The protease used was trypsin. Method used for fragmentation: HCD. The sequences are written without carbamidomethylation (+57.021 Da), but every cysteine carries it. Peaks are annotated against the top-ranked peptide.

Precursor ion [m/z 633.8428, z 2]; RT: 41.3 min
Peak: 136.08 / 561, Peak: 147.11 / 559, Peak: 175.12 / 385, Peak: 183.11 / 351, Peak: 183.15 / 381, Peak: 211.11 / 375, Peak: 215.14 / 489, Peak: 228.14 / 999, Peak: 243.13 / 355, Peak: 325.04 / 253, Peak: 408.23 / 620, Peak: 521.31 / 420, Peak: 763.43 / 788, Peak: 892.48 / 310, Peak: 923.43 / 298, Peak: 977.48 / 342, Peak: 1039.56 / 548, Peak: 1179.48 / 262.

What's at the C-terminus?
It is lysine (K).

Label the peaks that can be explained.
147.11 [y1 +K]; 408.23 [y3 +NF]; 521.31 [y4 +L]; 763.43 [y6 +EI]; 892.48 [y7 +E]; 1039.56 [y8 +F]; 228.14 [b2 +IN]; 211.11 [b2-NH3]; 215.14 [internal EI-CO]; 243.13 [internal EI]

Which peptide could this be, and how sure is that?
INFEEILNFK
ID confidence: 99%

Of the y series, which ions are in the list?
y1, y3, y4, y6, y7 and y8.

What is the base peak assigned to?
The identity of the m/z 228.14 peak is b2: the first 2 residues (IN), charge 1+.

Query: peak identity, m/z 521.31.
Peak m/z 521.31 -> y4: the last 4 residues (LNFK), charge 1+.

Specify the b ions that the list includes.
b2.